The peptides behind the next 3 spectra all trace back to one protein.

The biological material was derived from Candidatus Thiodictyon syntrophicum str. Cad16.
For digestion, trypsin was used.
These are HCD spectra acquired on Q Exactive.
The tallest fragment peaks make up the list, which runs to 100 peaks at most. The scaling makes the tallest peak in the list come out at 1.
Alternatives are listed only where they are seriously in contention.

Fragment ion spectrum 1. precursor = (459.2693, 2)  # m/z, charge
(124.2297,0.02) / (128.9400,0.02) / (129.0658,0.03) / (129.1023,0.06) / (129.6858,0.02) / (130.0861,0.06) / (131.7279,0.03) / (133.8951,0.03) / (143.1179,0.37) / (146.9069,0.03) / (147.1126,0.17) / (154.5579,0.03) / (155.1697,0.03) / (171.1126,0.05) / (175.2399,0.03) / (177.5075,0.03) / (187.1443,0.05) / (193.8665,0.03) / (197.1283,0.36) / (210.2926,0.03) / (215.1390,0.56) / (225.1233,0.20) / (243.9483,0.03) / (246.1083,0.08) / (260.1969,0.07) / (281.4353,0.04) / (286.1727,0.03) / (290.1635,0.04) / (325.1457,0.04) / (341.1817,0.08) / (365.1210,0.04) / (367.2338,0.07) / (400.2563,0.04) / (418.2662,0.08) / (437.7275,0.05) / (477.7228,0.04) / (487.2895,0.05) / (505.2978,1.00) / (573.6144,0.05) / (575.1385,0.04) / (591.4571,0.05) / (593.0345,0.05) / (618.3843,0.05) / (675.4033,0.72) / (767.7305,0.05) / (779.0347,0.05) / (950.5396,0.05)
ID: ELGISGTIK 99%
Assignments: 147.1126: y1, 260.1969: y2, 418.2662: y4, 505.2978: y5, 618.3843: y6, 675.4033: y7, 129.1023: y1-H2O, 130.0861: y1-NH3, 400.2563: y4-H2O, 487.2895: y5-H2O, 225.1233: b2-H2O, 215.1390: a2, 143.1179: internal LG-CO, 171.1126: internal LG, 246.1083: internal SGT

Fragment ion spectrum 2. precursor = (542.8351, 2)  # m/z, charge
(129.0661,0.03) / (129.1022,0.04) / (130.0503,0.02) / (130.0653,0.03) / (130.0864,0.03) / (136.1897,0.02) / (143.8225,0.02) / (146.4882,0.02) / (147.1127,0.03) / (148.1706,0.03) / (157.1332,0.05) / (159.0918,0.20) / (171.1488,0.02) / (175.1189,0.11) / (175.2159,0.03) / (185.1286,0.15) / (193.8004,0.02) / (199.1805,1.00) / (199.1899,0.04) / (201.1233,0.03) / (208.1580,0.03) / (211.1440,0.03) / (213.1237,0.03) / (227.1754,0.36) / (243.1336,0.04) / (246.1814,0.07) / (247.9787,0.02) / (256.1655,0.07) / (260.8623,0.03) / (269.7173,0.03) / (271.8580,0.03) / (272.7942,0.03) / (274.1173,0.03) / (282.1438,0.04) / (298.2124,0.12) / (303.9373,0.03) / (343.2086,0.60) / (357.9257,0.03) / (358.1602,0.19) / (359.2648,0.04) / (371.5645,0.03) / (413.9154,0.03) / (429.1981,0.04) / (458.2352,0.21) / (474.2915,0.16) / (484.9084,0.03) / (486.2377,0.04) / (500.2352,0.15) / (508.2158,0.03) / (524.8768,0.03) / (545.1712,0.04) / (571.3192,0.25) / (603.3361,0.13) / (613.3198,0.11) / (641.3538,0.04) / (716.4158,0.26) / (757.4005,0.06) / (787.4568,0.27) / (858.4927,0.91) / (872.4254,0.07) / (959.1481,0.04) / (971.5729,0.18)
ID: LLAALEDIVK 99%
Assignments: 147.1127: y1, 246.1814: y2, 359.2648: y3, 474.2915: y4, 603.3361: y5, 716.4158: y6, 787.4568: y7, 858.4927: y8, 971.5729: y9, 227.1754: b2, 298.2124: b3, 129.1022: y1-H2O, 130.0864: y1-NH3, 199.1805: a2, 157.1332: internal LA-CO, 185.1286: internal LA, 243.1336: internal LE, 256.1655: internal LAA, 358.1602: internal LED, 429.1981: internal ALED

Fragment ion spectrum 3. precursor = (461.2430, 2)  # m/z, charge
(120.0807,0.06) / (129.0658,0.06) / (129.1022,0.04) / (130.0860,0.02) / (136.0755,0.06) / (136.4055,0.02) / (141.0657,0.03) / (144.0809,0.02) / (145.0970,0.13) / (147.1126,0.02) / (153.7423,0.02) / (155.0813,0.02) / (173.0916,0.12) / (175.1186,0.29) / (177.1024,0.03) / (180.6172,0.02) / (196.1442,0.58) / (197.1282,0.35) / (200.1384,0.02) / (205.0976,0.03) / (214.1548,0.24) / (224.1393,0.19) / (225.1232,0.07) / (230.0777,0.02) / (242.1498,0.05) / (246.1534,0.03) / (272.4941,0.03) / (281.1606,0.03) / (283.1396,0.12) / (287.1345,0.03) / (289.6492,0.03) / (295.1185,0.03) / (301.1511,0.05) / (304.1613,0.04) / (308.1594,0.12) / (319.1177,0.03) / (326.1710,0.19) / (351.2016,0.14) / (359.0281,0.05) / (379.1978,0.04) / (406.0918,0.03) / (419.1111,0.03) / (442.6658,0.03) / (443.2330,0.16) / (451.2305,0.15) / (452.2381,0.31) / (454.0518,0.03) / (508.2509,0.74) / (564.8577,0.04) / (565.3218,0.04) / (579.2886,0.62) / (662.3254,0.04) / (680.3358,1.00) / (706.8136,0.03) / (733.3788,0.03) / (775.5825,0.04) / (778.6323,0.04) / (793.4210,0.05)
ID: QLTAGFER 99%
Assignments: 175.1186: y1, 304.1613: y2, 451.2305: y3, 508.2509: y4, 579.2886: y5, 680.3358: y6, 793.4210: y7, 242.1498: b2, 287.1345: y2-NH3, 662.3254: y6-H2O, 224.1393: b2-H2O, 225.1232: b2-NH3, 326.1710: b3-NH3, 214.1548: a2, 452.2381: precursor-H2O++, 129.0658: internal AG, 145.0970: internal TA-CO, 155.0813: internal TA-H2O, 173.0916: internal TA, 177.1024: internal GF-CO, 205.0976: internal GF, 120.0807: immonium F

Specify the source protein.
Histidinol-phosphate aminotransferase (hisC, A0A2K8UDF7).

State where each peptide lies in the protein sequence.
ELGISGTIK (34-42), QLTAGFER (293-300), LLAALEDIVK (360-369).

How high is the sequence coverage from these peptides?
Coverage 7% (27/371 residues).